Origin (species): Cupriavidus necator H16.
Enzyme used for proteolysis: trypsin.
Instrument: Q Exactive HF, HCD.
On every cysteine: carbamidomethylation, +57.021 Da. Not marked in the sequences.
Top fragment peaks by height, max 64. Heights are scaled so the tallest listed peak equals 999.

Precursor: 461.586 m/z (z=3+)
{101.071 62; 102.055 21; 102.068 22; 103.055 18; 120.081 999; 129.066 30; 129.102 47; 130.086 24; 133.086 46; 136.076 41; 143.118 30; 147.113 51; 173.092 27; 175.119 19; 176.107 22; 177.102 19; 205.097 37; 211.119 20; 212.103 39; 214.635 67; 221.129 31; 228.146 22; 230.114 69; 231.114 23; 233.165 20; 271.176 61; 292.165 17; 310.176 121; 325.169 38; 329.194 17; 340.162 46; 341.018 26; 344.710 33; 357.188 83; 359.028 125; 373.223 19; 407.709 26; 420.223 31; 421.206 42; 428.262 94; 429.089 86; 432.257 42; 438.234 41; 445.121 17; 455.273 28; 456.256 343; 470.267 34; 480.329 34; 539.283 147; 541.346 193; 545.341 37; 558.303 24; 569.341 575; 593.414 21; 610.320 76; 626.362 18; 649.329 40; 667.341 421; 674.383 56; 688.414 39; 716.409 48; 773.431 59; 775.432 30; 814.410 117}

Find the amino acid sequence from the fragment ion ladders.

With m/z 461.586 and charge 3+, the precursor has a neutral mass of 1381.736 Da.

The y ladder begins at 19.018 (water plus a proton) and is read from the C-terminus:
y1 147.113: +128.095 = K
y2 310.176: +163.063 = Y
y3 438.234: +128.058 = Q
y4 539.283: +101.049 = T
y5 610.320: +71.037 = A
y6 667.341: +57.021 = G
y7 814.410: +147.069 = F
From the final y ion to the full peptide (MH+): 568.33 = an unread stretch

The b-ion series, read from the N-terminus, with a start of 1.007 (one proton):
b2 228.146: +227.139 = a mass that would fit A + R, or L/I + N, or Q + V
b3 357.188: +129.042 = E
b4 456.256: +99.068 = V
b5 569.341: +113.085 = L/I
b6 716.409: +147.068 = F
b7 773.431: +57.022 = G

Partial sequence: [227.139]EVLFGATQYK. Mass does not tell L from I, so L stands for either.

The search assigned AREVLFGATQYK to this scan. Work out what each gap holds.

227.139: AR, 227.138 by calculation
Total: 1381.735 Da calculated, 1381.736 Da from the precursor.

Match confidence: firm, 99%
Ions assigned: 147.113 y1, 310.176 y2, 438.234 y3, 539.283 y4, 610.320 y5, 667.341 y6, 814.410 y7, 407.709 y7^2, 228.146 b2, 357.188 b3, 456.256 b4, 569.341 b5, 716.409 b6, 773.431 b7, 129.102 y1-H2O, 130.086 y1-NH3, 292.165 y2-H2O, 420.223 y3-H2O, 421.206 y3-NH3, 649.329 y6-H2O, 325.169 y6-H2O^2, 211.119 b2-NH3, 340.162 b3-NH3, 329.194 a3, 428.262 a4, 541.346 a5, 688.414 a6, 129.066 internal-GA, 173.092 internal-AT, 177.102 internal-FG-CO, 205.097 internal-FG, 212.103 internal-TQ-H2O, 230.114 internal-TQ, 101.071 imm(Q), 102.055 imm(E), 120.081 imm(F), 136.076 imm(Y)